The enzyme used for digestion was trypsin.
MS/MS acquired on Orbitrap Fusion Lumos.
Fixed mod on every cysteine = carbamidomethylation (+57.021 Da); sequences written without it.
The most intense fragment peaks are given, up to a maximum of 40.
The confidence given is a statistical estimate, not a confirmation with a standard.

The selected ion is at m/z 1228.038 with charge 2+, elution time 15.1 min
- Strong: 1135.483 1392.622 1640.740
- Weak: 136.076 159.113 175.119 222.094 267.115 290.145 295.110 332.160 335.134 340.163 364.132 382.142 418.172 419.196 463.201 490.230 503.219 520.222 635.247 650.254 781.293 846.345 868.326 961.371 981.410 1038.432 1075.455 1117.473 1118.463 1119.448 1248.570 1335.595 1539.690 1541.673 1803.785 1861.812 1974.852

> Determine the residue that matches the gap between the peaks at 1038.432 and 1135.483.
Taking the difference yields 97.051, in agreement with proline (P), residue mass 97.053.

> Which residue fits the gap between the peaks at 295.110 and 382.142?
Gap: 87.032 | Match: serine (S) | Residue mass: 87.032

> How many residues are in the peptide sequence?
Residues: 22.

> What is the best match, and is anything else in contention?
MYSVNGYTFGSLPGLSMCAEDR (confident)

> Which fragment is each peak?
136.08 (immonium Y); 175.12 (y1+); 267.12 (a2+); 290.15 (y2+); 295.11 (b2+); 332.16 (internal LSM); 335.13 (internal NGY); 364.13 (b3-H2O+); 382.14 (b3+); 463.20 (b4-H2O+); 490.23 (y4+); 635.25 (b6-NH3+); 650.25 (y5+); 781.29 (y6+); 868.33 (y7+); 981.41 (y8+); 1038.43 (y9+); 1117.47 (y10-H2O+); 1118.46 (y10-NH3+); 1135.48 (y10+); 1248.57 (y11+); 1335.60 (y12+); 1392.62 (y13+); 1539.69 (y14+); 1640.74 (y15+); 1803.79 (y16+); 1974.85 (y18+)